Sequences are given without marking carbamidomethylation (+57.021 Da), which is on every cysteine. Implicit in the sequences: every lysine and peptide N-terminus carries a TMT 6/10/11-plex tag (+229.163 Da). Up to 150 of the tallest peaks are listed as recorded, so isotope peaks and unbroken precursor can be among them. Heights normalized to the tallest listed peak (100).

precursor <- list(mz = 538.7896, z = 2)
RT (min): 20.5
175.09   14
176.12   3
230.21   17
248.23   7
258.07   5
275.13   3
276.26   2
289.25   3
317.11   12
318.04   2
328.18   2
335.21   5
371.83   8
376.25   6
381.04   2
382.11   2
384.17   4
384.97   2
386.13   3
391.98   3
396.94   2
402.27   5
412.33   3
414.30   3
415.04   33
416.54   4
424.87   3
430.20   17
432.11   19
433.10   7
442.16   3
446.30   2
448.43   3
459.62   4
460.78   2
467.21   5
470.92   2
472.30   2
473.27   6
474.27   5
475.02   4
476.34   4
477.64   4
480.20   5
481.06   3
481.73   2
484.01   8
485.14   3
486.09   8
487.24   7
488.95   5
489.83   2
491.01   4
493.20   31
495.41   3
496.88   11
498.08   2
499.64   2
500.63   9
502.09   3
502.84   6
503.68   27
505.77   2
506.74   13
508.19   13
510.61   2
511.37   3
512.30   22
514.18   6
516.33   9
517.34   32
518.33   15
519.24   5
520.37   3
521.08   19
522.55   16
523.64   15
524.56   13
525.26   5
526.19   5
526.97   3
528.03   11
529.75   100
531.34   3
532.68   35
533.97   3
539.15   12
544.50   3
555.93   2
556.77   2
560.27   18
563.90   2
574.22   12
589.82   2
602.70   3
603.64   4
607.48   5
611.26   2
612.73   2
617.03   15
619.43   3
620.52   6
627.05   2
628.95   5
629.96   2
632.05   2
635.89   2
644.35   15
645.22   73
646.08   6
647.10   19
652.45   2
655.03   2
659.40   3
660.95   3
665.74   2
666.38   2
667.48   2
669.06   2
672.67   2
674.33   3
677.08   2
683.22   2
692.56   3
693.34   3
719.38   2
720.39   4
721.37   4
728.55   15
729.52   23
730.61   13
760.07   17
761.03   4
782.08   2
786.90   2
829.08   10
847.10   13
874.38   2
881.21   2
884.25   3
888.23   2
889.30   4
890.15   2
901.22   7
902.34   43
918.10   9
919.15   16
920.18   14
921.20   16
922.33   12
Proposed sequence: SLSGAPCR, probability 99%
Modifications: only the fixed ones | Formula: C41[13C]4H78N13[15N]O14S | Theoretical neutral mass: 1075.5647 Da | Share of listed intensity explained: 33% | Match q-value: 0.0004 | Protein match: Integrin beta-like protein 1 (Itgbl1, Q8VDV0) | Position in protein: 34-41 | Protein's organism: Mus musculus | Stretches of unproven order: none
Ion assignments:
175.09 → y1
335.21 → y2
432.11 → y3
560.27 → y5
647.10 → y6
317.11 → b1
430.20 → b2
517.34 → b3
574.22 → b4
645.22 → b5
902.34 → b7
486.09 → y4-17
402.27 → a2
529.75 → precursor-18^2+
433.10 → y3 iso1
518.33 → b3 iso1
646.08 → b5 iso1

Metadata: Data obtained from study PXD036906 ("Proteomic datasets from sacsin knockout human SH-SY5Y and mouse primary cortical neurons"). The sample comes from Mus musculus. Proteolytic enzyme: trypsin. Fragmentation = CID. Fragment masses are of low resolution, good to about 0.5 m/z.